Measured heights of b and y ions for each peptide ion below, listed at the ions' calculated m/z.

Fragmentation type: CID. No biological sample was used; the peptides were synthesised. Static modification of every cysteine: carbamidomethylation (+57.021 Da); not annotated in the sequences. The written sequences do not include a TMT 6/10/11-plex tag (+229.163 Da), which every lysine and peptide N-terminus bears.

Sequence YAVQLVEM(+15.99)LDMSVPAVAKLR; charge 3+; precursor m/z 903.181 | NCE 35
393.234 ... 4 "b1", 464.271 ... 8 "b2", 492.332 ... 28 "y7++", 541.866 ... 4 "y8++", 563.339 ... 12 "b3"
585.382 ... 8 "y9++", 645.461 ... 4 "y3", 650.902 ... 36 "y10++", 691.398 ... 28 "b4", 716.498 ... 8 "y4"
804.482 ... 52 "b5", 815.566 ... 12 "y5", 838.475 ... 20 "y13++", 886.604 ... 24 "y6", 952.531 ... 8 "y15++"
983.656 ... 100 "y7", 1009.073 ... 8 "y16++", 1032.593 ... 28 "b7", 1073.102 ... 4 "y17++", 1082.725 ... 12 "y8"
1122.636 ... 8 "y18++", 1158.155 ... 8 "y19++", 1169.757 ... 16 "y9", 1179.628 ... 12 "b8", 1267.212 ... 8 "b19++"
1300.797 ... 8 "y10", 1407.739 ... 8 "b10", 1415.824 ... 4 "y11"

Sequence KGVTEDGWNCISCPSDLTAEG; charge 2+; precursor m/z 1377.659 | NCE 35
587.428 ... 6 "b1", 644.450 ... 4 "b2", 743.518 ... 8 "b3", 789.362 ... 20 "y8", 803.408 ... 10 "b10++"
844.566 ... 4 "b4", 859.950 ... 17 "b11++", 903.466 ... 9 "b12++", 949.393 ... 5 "y9", 973.608 ... 11 "b5"
983.482 ... 21 "b13++", 1032.008 ... 2 "b14++", 1036.425 ... 5 "y10", 1075.524 ... 9 "b15++", 1088.635 ... 100 "b6"
1133.038 ... 81 "b16++", 1145.657 ... 6 "b7", 1149.509 ... 1 "y11", 1189.580 ... 37 "b17++", 1240.104 ... 13 "b18++"
1275.622 ... 16 "b19++", 1309.540 ... 1 "y12", 1331.736 ... 21 "b8", 1340.143 ... 22 "b20++", 1423.583 ... 1 "y13"
1445.779 ... 15 "b9", 1605.810 ... 6 "b10", 1666.684 ... 12 "y15", 1718.894 ... 28 "b11", 1805.926 ... 13 "b12"
1965.956 ... 11 "b13"

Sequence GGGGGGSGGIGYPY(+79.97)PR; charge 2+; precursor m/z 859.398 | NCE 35
272.172 ... 5 "y2", 287.192 ... 4 "b1", 344.213 ... 4 "b2", 401.235 ... 5 "b3", 458.256 ... 7 "b4"
515.278 ... 12 "b5", 572.299 ... 8 "b6", 573.753 ... 2 "y10++", 612.254 ... 100 "y4", 630.774 ... 1 "y12++"
659.331 ... 10 "b7", 687.796 ... 3 "y14++", 716.352 ... 14 "b8", 773.374 ... 30 "b9", 775.317 ... 26 "y5"
832.339 ... 50 "y6", 886.458 ... 36 "b10", 943.479 ... 36 "b11", 945.423 ... 11 "y7", 1002.444 ... 13 "y8"
1059.466 ... 14 "y9", 1106.543 ... 96 "b12", 1146.498 ... 7 "y10", 1203.519 ... 8 "y11", 1260.541 ... 4 "y12"
1317.562 ... 5 "y13", 1374.584 ... 3 "y14", 1431.605 ... 4 "y15", 1446.625 ... 12 "b14", 1543.678 ... 4 "b15"

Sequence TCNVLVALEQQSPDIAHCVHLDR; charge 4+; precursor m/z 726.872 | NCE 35
331.218 ... 2 "b1", 400.198 ... 2 "y6++", 473.898 ... 2 "y12+++", 491.249 ... 2 "b2", 504.246 ... 1 "y8++"
540.289 ... 1 "y4", 559.271 ... 5 "y14+++", 560.788 ... 5 "y9++", 602.285 ... 6 "y15+++", 605.291 ... 10 "b3"
639.357 ... 3 "y5", 639.979 ... 14 "y16+++", 663.658 ... 12 "y17+++", 666.828 ... 32 "y11++", 696.681 ... 16 "y18+++"
704.360 ... 32 "b4", 710.344 ... 100 "y12++", 734.376 ... 2 "y19+++", 767.399 ... 2 "y20+++", 774.373 ... 34 "y13++"
799.388 ... 1 "y6", 817.444 ... 39 "b5", 838.402 ... 54 "y14++", 902.923 ... 87 "y15++", 910.790 ... 5 "b22+++"
916.512 ... 34 "b6", 959.465 ... 39 "y16++", 987.549 ... 32 "b7", 994.984 ... 49 "y17++", 1007.484 ... 1 "y8"
1044.518 ... 28 "y18++", 1100.634 ... 15 "b8", 1120.568 ... 1 "y9", 1229.676 ... 6 "b9"

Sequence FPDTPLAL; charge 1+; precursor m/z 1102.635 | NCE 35
377.239 ... 19 "b1", 413.276 ... 5 "y4", 474.291 ... 1 "b2", 514.324 ... 2 "y5", 589.318 ... 100 "b3"
690.366 ... 48 "b4", 726.403 ... 27 "y7", 787.419 ... 2 "b5", 900.503 ... 28 "b6", 971.540 ... 55 "b7"

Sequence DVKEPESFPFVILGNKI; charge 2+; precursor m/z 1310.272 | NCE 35
489.360 ... 3 "y2", 660.424 ... 19 "y4", 773.508 ... 24 "y5", 801.523 ... 18 "b3", 817.945 ... 3 "b10++"
867.479 ... 8 "b11++", 886.592 ... 15 "y6", 910.014 ... 3 "y14++", 924.021 ... 4 "b12++", 930.566 ... 45 "b4"
980.563 ... 6 "b13++", 985.661 ... 3 "y7", 1027.619 ... 1 "b5", 1066.096 ... 4 "b15++", 1088.643 ... 3 "y15++"
1132.729 ... 4 "y8", 1138.177 ... 100 "y16++", 1156.661 ... 16 "b6", 1229.782 ... 47 "y9", 1243.693 ... 9 "b7"
1244.725 ... 45 "b16++", 1390.762 ... 35 "b8", 1463.882 ... 15 "y11", 1592.925 ... 1 "y12", 1634.883 ... 11 "b10"
1689.978 ... 52 "y13", 1733.951 ... 7 "b11", 1819.020 ... 2 "y14", 1847.036 ... 12 "b12", 1960.120 ... 11 "b13"